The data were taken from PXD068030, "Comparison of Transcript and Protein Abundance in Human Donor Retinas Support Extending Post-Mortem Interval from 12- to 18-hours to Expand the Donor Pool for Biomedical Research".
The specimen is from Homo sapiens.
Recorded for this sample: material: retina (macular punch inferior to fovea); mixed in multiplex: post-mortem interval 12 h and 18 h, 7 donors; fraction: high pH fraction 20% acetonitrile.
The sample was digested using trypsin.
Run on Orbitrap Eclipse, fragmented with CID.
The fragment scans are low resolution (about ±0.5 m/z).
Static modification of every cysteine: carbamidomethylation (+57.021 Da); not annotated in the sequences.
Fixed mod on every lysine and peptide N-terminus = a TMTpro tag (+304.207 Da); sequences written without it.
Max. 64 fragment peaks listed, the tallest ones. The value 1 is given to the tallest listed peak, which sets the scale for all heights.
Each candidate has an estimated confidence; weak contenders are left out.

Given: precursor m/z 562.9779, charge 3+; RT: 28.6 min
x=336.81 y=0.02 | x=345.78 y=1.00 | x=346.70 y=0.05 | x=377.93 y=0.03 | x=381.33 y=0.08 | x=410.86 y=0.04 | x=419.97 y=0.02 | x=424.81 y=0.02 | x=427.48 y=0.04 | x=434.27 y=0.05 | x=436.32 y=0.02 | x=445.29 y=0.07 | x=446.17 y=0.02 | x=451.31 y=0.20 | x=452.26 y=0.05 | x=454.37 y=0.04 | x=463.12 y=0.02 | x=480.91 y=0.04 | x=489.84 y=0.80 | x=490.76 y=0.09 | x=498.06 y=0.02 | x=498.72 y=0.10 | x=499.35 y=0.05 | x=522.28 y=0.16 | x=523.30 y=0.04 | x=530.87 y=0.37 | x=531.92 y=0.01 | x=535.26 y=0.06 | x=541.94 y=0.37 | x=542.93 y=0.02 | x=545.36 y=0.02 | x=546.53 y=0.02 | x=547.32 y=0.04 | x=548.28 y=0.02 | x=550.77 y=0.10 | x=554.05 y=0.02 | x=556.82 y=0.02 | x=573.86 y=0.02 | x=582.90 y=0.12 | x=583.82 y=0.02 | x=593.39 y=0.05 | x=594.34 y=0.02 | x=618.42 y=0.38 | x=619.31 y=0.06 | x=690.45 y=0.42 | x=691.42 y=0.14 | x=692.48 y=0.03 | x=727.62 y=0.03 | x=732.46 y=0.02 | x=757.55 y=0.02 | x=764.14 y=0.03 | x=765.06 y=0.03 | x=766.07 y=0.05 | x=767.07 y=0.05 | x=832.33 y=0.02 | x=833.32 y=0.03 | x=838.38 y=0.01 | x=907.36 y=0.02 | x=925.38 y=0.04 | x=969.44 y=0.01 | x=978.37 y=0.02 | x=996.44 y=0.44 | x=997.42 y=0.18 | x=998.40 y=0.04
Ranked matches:
* EEQYVDPAK (prob. 90%)
Calculated monoisotopic mass: 1685.9121 Da
Intensity explained: 37%
Neutral mass: 1685.912 Da
Labelled peaks:
y1 +K	451.31
y2 +A	522.28
y6	996.44
y6^2+	498.72
y6-18^2+	489.84
a2	535.26
y8-18^2+ or b8^2+	618.42
y1 iso1	452.26
y2 iso1	523.30
y6 iso1	997.42